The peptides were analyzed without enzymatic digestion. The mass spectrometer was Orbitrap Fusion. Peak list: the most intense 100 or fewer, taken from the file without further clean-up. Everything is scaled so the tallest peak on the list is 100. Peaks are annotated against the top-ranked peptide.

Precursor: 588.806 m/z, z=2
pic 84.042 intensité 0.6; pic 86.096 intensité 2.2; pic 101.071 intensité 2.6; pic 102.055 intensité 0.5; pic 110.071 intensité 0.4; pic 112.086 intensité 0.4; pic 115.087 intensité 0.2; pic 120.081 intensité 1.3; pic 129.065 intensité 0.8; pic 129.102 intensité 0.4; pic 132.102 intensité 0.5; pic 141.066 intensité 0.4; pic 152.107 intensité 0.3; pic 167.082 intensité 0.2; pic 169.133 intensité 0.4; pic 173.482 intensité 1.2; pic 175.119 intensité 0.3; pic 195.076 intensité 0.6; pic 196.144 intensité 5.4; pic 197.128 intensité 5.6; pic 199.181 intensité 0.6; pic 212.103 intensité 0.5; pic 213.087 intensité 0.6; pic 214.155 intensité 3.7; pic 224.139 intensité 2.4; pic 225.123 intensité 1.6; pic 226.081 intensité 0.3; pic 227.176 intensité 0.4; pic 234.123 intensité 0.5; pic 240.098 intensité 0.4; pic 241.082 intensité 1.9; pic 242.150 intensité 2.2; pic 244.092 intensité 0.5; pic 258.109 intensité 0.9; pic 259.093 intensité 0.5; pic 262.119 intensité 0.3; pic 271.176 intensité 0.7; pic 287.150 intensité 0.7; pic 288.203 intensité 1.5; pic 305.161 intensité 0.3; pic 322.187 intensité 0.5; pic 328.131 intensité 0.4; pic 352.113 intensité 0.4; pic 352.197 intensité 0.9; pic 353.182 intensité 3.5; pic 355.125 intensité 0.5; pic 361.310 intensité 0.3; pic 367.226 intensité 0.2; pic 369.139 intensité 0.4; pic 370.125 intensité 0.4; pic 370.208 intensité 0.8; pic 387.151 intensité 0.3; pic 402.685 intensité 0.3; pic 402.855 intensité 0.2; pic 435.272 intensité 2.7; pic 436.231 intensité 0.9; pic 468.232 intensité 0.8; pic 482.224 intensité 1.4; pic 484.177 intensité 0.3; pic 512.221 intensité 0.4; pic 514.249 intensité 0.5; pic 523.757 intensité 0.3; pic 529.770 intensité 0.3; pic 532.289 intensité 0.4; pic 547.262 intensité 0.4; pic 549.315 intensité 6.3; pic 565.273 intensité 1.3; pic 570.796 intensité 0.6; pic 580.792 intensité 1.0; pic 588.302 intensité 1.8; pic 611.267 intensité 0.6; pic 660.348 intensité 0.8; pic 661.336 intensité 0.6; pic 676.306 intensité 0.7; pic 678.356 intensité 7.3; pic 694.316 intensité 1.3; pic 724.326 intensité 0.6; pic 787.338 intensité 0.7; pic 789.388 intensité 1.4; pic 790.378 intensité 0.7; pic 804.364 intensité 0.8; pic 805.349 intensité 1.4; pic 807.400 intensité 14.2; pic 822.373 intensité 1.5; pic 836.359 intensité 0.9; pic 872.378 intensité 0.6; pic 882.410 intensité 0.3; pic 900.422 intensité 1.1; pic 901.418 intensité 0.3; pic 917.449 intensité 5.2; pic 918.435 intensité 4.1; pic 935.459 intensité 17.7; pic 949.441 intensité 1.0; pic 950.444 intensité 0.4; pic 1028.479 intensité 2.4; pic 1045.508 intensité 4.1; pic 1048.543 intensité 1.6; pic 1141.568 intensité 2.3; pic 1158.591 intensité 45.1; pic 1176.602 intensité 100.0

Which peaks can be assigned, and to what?
1176.602 -> prec; 935.459 -> y7; 807.400 -> y6; 678.356 -> y5; 549.315 -> y4; 917.449 -> y7-H2O; 918.435 -> y7-NH3; 1045.508 -> b8; 214.155 -> a2; 353.182 -> b3-NH3; 435.272 -> y3; 101.071 -> a1; 1028.479 -> b8-NH3; 224.139 -> b2-H2O; 242.150 -> b2; 86.096 -> L/I immonium; 225.123 -> b2-NH3; 1048.543 -> y8; 288.203 -> y2; 482.224 -> b4-NH3; 789.388 -> y6-H2O; 120.081 -> F immonium; 352.197 -> b3-H2O; 468.232 -> y7²⁺; 660.348 -> y5-H2O; 370.208 -> b3; 271.176 -> y2-NH3; 790.378 -> y6-NH3; 661.336 -> y5-NH3; 611.267 -> b5-NH3; 872.378 -> b7-NH3; 724.326 -> b6-H2O; 514.249 -> b8-H2O²⁺; 132.102 -> y1; 102.055 -> E immonium; 369.139 -> int QEE-H2O; 532.289 -> y4-NH3; 547.262 -> int ENFR; 112.086 -> R-NH3 immonium; 387.151 -> int QEE

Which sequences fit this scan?
QLQEENFRL 0.99